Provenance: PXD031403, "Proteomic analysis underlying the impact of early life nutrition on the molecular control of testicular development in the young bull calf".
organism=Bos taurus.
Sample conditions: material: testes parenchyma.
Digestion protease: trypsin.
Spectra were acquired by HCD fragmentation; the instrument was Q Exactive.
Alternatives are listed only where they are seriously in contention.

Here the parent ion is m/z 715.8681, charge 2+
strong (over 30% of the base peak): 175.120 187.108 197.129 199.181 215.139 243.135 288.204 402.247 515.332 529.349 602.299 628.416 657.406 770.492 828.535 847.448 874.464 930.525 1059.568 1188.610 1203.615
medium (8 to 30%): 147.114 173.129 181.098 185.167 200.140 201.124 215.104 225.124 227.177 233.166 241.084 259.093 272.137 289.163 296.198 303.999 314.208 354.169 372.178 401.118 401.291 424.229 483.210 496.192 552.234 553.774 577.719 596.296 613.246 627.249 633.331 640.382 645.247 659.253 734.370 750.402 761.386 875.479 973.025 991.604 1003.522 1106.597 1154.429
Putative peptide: ELEEC[+57.0215]LQQLLR (0.99)
Mass error: -1.3 ppm
Share of listed intensity explained: 37%
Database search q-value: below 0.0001
Source protein: Nesprin-2 (SYNE2, F1MF78)
Location: 1943-1953
Protein's organism: Bos taurus
Order not shown by the fragments: E1-L2
Labelled peaks: 175.120 is y1, 215.139 is a2, 225.124 is b2-H2O, 243.135 is b2, 288.204 is y2, 354.169 is b3-H2O, 372.178 is b3, 401.291 is y3, 483.210 is b4-H2O, 529.349 is y4, 640.382 is y5-NH3, 657.406 is y5, 770.492 is y6, 930.525 is y7, 1059.568 is y8, 1188.610 is y9